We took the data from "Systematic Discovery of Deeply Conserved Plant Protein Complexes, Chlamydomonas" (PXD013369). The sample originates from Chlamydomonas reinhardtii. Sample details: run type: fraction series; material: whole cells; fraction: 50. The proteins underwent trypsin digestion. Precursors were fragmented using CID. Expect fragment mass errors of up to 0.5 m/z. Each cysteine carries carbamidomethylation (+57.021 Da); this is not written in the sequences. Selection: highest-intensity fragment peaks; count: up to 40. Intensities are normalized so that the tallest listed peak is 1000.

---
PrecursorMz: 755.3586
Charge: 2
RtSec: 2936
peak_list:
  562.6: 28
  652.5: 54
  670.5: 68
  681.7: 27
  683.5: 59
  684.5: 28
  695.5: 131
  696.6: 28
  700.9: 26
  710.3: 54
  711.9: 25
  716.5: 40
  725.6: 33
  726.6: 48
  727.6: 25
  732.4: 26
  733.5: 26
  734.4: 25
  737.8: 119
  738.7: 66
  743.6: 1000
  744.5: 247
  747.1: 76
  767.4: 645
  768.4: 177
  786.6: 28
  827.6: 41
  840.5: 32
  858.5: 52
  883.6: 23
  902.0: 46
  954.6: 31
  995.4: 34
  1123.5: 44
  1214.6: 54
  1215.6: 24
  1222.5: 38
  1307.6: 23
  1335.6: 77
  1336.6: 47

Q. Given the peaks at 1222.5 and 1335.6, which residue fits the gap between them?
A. Observed 113.1, residue mass 113.1, matched to leucine or isoleucine (L/I).

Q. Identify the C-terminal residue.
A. R = arginine.

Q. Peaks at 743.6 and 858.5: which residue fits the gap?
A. The gap comes to 114.9. The residue that fits is aspartate (D), residue mass 115.0.

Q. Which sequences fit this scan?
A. MFGCRDPMQVLR (confidence 99%)

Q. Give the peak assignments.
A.
743.6: y(6)
744.5: y(6) M+1
767.4: b(6)
768.4: b(6) M+1
840.5: y(7)-18
858.5: y(7)
995.4: b(8)
1123.5: b(9)
1214.6: y(10)-17
1215.6: y(10)-17 M+1
1222.5: b(10)
1307.6: a(11)
1335.6: b(11)
1336.6: b(11) M+1